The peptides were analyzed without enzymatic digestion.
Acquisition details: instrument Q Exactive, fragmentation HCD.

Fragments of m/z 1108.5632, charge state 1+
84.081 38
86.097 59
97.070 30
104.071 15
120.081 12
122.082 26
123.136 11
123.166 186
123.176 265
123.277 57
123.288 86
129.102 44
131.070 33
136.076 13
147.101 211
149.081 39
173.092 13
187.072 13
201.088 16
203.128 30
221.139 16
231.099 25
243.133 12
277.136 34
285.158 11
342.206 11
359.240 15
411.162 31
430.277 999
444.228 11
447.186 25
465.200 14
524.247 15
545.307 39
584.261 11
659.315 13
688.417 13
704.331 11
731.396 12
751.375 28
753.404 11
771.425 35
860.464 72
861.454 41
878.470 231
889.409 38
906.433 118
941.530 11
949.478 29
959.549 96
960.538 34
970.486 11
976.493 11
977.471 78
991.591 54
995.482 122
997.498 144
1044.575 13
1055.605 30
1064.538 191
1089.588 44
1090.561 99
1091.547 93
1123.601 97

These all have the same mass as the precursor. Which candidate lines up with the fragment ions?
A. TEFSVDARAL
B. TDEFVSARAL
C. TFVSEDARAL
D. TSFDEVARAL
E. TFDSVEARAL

It's A: TEFSVDARAL.

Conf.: 99%
Peak annotations:
ion	m/z
y3 +RAL	359.24
y4 +A	430.28
y5 +D	545.31
y7 +SV	731.40
y8 +F	878.47
b2 +TE	231.10
b4 +FS	465.20
b8	906.43
b9 +A	977.47
y8-H2O	860.46
y8-NH3	861.45
b8-NH3	889.41
a9	949.48
parent-H2O	1090.56
parent-NH3	1091.55
DA internal	187.07
imm(L/I)	86.10
imm(F)	120.08